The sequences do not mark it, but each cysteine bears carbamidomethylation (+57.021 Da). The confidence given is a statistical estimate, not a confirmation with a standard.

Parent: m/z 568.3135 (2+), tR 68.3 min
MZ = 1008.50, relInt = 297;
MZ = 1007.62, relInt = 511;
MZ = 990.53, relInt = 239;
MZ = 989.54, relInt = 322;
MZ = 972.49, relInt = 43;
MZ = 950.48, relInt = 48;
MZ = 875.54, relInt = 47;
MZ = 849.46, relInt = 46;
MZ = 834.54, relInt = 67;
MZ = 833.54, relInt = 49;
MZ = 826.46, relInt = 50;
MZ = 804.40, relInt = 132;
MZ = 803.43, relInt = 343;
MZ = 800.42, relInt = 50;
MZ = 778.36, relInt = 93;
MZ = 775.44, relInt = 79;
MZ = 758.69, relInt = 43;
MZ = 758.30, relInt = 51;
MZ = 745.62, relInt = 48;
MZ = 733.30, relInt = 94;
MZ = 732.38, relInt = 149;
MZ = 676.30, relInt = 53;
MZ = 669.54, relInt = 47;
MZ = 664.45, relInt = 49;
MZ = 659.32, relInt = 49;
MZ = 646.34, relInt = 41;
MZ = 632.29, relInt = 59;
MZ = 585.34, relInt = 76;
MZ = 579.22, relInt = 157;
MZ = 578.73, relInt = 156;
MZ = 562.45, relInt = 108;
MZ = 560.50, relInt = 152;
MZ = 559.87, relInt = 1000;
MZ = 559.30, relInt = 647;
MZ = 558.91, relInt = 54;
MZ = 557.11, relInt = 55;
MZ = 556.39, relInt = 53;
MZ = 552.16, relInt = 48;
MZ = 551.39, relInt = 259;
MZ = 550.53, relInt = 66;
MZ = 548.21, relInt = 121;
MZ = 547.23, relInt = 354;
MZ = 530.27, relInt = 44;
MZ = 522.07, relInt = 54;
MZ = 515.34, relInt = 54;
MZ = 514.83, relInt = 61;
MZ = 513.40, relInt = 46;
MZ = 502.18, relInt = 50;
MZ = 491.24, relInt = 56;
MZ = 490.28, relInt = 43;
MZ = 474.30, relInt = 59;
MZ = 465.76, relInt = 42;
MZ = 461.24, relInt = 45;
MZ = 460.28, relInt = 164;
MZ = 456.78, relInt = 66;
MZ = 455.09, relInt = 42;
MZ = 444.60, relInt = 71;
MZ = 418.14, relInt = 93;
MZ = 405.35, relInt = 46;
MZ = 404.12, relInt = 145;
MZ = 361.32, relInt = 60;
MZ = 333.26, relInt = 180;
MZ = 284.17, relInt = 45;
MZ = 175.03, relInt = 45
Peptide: KGTANIFAWK
Certainty: 0.99
PTMs: none
Residues whose order the peaks leave open: none
Interpreted peaks: 333.26 is y2, 404.12 is y3, 551.39 is y4, 559.30 is p-H2O²⁺, 585.34 is b6, 664.45 is y5, 732.38 is b7, 778.36 is y6, 803.43 is b8, 804.40 is b8+i, 849.46 is y7, 950.48 is y8, 972.49 is b9-NH3, 989.54 is b9, 990.53 is b9+i, 1007.62 is y9, 1008.50 is y9+i

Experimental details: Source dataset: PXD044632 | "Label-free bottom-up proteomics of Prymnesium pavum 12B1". Source species: Prymnesium parvum. Sample details: strain: 12B1; material: lyophilized cell pellet; extract: tryptic peptides (urea/SDS lysate). Peptides were produced with trypsin as the protease. Mass spectrometer: Orbitrap Fusion. Fragmentation method: CID. Expect fragment mass errors of up to 0.5 m/z.